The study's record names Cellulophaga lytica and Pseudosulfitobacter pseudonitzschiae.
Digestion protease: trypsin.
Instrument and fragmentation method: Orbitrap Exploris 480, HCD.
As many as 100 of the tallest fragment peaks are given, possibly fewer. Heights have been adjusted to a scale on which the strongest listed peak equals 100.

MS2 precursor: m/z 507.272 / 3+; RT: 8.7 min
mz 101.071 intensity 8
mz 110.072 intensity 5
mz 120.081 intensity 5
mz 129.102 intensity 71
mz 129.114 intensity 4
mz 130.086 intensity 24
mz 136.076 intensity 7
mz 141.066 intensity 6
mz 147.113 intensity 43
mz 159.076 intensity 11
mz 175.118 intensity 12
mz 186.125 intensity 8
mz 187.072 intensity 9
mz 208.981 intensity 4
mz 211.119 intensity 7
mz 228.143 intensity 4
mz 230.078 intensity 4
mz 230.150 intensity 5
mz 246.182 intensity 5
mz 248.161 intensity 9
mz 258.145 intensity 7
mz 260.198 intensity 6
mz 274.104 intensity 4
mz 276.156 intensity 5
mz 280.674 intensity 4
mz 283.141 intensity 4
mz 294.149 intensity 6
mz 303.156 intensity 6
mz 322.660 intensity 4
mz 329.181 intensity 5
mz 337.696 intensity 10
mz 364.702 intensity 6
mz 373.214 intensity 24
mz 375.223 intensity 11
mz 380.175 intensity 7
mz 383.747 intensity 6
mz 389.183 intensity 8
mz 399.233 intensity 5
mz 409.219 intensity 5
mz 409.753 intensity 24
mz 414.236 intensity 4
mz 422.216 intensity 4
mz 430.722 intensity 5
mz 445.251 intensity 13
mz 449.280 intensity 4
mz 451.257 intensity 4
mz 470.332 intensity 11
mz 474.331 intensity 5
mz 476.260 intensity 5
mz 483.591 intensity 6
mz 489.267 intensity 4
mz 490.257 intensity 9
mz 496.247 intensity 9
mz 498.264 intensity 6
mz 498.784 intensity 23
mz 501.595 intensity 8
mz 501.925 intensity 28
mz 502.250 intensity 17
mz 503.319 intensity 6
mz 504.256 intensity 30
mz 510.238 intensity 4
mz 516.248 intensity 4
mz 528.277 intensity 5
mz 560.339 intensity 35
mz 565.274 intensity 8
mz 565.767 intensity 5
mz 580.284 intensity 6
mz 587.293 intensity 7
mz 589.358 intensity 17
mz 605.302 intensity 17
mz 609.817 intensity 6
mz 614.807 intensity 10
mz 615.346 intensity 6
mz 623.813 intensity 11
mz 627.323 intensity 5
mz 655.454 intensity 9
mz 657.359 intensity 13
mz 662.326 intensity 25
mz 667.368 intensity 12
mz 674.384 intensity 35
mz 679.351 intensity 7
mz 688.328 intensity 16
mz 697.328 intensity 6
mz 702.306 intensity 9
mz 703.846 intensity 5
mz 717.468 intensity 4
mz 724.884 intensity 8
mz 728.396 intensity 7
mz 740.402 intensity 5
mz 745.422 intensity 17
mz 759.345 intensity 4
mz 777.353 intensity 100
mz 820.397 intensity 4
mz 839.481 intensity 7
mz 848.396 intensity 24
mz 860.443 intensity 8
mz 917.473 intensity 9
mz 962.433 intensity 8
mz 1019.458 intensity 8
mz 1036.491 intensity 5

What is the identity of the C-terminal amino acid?
It is lysine (K).

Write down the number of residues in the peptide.
Number of residues: 14.

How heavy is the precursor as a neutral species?
Subtract 1.00728 from the m/z and multiply the result by 3: 1518.794 Da.

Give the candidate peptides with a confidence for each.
{"ADGTKNDTKDIITK": "99%"}

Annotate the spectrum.
129.10  y1-H2O
130.09  y1-NH3
147.11  y1
159.08  a2
187.07  b2
230.15  y2-H2O
248.16  y2
409.75  y7^2
445.25  y12^3
474.33  y4
483.59  y13^3
501.60  parent-NH3^3
580.28  b11^2
589.36  y5
667.37  y12^2
702.31  b7
724.88  y13^2
Likely also present: ARFETGDANGKVEK/3 at m/z 507.93, with y2 276.16, y3 375.22, y4 503.32, b4 504.26, y5 560.34, b5 605.30, b6 662.33, y6 674.38, y7 745.42, b7 777.35, b8 848.40, y8 860.44, y9 917.47, b9 962.43, b10 1019.46